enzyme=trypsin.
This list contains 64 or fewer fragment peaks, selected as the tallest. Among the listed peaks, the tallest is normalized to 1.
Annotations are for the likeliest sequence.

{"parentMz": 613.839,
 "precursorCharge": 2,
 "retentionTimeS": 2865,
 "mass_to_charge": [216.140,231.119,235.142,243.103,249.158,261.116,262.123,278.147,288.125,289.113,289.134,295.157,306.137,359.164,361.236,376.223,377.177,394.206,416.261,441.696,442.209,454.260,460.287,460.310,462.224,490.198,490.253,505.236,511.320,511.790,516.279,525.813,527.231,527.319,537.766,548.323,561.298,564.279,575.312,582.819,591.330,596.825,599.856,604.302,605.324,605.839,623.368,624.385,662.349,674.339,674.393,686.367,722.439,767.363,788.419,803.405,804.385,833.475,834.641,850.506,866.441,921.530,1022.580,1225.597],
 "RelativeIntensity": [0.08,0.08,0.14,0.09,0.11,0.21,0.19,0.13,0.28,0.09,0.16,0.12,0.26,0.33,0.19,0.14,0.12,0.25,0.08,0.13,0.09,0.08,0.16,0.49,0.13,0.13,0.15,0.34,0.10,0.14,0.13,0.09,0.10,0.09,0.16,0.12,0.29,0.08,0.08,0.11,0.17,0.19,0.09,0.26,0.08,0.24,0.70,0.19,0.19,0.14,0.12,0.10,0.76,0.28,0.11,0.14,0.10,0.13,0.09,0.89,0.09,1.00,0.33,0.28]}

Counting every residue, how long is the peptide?
It contains 10 residues.

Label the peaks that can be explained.
a2 at 278.15 | b2 at 306.14 | b3-H2O at 359.16 | y3 at 361.24 | b3 at 377.18 | y4 at 460.31 | b4 at 505.24 | y9++ at 511.79 | b5 at 604.30 | precursor-NH3++ at 605.32 | y5 at 623.37 | y6 at 722.44 | b6 at 767.36 | y7-NH3 at 833.48 | y7 at 850.51 | b7 at 866.44 | y8 at 921.53 | y9 at 1022.58

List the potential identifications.
[Carbamidomethyl]-FTAQVYVLTK (0.90)